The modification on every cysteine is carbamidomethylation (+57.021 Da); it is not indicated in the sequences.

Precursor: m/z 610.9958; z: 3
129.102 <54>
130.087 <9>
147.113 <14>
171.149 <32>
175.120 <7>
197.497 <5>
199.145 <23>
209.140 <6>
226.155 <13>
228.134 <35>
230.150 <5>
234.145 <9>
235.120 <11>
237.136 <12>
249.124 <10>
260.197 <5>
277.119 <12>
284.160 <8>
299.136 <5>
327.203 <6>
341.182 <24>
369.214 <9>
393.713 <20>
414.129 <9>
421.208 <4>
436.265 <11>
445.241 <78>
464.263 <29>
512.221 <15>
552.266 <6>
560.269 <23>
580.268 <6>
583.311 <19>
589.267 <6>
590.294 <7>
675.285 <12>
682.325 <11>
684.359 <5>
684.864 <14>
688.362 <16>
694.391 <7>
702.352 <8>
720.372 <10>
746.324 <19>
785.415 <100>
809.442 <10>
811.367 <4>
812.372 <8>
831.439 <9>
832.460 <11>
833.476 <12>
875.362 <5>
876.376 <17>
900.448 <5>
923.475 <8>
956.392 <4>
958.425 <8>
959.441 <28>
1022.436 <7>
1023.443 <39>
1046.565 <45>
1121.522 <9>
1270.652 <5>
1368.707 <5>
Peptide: VQVHPTGLVDPKDPNSK
How sure: 0.99
Not ruled out: none
Modified residues: none
Elemental formula: C80H131N23O26
Calculated monoisotopic mass: 1829.9636 Da
Precursor mass error: +1.1 ppm
Intensity explained: 58%
Backbone bonds with an ion: 11 of 16
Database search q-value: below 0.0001
Taxon: Sordaria macrospora
Order taken from the database: V1-Q2, P5-L8, P14-N15
Annotation: y1-18 = 129.102, y1-17 = 130.087, y1 = 147.113, VH-28 internal = 209.140, PK internal = 226.155, b2 = 228.134, y2 = 234.145, HP internal = 235.120, VH internal = 237.136, PNS internal = 299.136, b3 = 327.203, DPK internal = 341.182, PTGL internal = 369.214, a4 = 436.265, y4 = 445.241, b4 = 464.263, y5 = 560.269, PTGLVD internal = 583.311, y13(2+) = 684.359, b13-18(2+) = 684.864, y6 = 688.362, b7-17 = 702.352, y7 = 785.415, b8 = 832.460, y8 = 900.448, b10 = 1046.565

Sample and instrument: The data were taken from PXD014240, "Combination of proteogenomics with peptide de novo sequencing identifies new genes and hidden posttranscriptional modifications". The sample material stems from Sordaria macrospora. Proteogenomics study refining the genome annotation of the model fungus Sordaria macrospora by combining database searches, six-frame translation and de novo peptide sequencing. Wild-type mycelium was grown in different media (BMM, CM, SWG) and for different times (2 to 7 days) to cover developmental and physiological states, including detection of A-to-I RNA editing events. Digestion enzyme: trypsin.